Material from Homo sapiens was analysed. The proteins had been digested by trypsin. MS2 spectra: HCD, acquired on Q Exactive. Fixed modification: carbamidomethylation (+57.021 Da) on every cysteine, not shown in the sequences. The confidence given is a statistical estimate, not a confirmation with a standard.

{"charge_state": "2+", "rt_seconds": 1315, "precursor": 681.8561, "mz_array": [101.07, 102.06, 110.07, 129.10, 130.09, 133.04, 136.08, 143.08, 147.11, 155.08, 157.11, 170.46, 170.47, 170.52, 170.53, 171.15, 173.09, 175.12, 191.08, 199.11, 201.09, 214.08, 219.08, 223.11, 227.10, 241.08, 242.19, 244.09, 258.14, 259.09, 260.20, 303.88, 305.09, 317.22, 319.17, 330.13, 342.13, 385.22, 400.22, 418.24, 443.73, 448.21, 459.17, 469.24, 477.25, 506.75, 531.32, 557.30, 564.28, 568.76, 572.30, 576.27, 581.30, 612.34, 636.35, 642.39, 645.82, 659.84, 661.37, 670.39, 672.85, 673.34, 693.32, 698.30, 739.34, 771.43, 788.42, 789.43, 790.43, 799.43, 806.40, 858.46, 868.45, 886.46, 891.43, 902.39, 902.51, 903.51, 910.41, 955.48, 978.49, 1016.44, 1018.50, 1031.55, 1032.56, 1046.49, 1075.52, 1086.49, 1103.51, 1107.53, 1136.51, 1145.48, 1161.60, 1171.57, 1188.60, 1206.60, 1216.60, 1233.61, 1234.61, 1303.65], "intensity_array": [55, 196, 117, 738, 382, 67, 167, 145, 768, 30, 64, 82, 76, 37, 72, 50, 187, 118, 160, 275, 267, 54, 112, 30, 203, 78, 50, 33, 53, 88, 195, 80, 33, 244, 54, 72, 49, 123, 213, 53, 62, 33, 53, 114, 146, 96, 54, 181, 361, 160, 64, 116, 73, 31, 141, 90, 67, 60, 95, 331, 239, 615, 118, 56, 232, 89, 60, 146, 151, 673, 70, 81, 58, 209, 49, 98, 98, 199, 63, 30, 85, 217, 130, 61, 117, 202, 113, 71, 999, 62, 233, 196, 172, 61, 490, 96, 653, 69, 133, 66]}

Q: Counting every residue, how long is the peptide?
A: Number of residues: 12.

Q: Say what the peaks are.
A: y1 +K at 147.11, y2 +L at 260.20, y3 +G at 317.22, y4 +C at 477.25, y5 +S at 564.28, y6 +E at 693.32, y7 +L at 806.40, y9 +TA at 978.49, y10 +E at 1107.53, y11 +V at 1206.60, b3 +RVE at 385.22, b5 +TA at 557.30, b6 +L at 670.39, b7 +E at 799.43, b7++ at 400.22, b8 +S at 886.46, b8++ at 443.73, b9 +C at 1046.49, b10 +G at 1103.51, b11 +L at 1216.60, y1-H2O at 129.10, y1-NH3 at 130.09, y2-H2O at 242.19, b4-NH3 at 469.24, b8-H2O at 868.45, b10-NH3 at 1086.49, a6 at 642.39, a7 at 771.43, a8 at 858.46, a9 at 1018.50, a10 at 1075.52, a11 at 1188.60, precursor-H2O++ at 672.85, precursor-NH3++ at 673.34, internal-TA-H2O at 155.08, internal-TA at 173.09, internal-SCG at 305.09, imm E at 102.06, imm C(cam) at 133.04

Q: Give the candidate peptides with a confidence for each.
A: RVETALESCGLK, 99%
Looks chimeric with: AEEELQELRDK [z=2] - b2 at 201.09, b3 at 330.13, y3 at 418.24, b4 at 459.17, y4 at 531.32, y6 at 788.42